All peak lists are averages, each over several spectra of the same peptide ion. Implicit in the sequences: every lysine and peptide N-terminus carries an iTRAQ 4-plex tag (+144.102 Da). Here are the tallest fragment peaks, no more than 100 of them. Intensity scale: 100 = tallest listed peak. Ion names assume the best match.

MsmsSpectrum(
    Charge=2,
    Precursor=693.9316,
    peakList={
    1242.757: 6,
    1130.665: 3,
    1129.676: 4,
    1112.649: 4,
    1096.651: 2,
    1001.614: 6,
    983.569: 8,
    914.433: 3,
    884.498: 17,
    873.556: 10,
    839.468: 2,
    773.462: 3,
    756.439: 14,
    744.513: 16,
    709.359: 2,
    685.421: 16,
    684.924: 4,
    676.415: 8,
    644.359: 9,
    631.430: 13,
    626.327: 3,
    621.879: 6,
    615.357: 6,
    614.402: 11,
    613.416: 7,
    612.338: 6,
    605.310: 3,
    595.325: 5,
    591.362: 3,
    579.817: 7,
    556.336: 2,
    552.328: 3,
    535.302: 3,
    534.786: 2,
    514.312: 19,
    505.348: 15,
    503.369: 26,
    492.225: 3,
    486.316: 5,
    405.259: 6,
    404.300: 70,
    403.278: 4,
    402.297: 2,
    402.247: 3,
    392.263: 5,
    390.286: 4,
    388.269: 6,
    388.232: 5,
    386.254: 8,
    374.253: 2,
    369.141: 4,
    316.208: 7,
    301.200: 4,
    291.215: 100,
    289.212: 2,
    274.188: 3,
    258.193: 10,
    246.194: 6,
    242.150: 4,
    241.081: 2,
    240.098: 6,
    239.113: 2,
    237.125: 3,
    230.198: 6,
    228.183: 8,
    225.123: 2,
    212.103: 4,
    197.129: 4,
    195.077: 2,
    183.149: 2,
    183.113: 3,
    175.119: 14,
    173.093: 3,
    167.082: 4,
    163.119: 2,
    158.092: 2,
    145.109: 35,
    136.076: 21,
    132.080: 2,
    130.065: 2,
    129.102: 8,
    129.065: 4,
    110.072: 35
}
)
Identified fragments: 291.215 = y_1 | 404.300 = y_2 | 145.109 = cleaved tag | 503.369 = y_3 | 514.312 = b_3 | 884.498 = b_6 | 685.421 = precursor-NH3++ | 744.513 = y_5 | 756.439 = b_5 | 631.430 = y_4 | 614.402 = y_4-NH3 | 258.193 = b_1 | 873.556 = y_6 | 983.569 = b_7 | 386.254 = b_2 | 613.416 = y_4-H2O | 230.198 = a_1 | 1001.614 = y_7 | 486.316 = a_3 | 1129.676 = y_8 | 1112.649 = y_8-NH3 | 684.924 = precursor-H2O++ | 242.150 = internal LQ | 626.327 = b_4-NH3 | 274.188 = y_1-NH3 | 1130.665 = y_8 iso1 | 556.336 = y_8-H2O++ | 1096.651 = b_8
Rank 1: LQQELQVLK 0.99
Theoretical neutral mass: 1385.8486 Da
Explained intensity: 60%
Protein match: Structural maintenance of chromosomes protein 2 (MAL13P1.96, Q8IED2)
Position in protein: 497-505
Species: Plasmodium falciparum
Order not fixed by the main ion series: none

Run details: This sample is of Plasmodium falciparum origin. MS2 fragmentation method: HCD.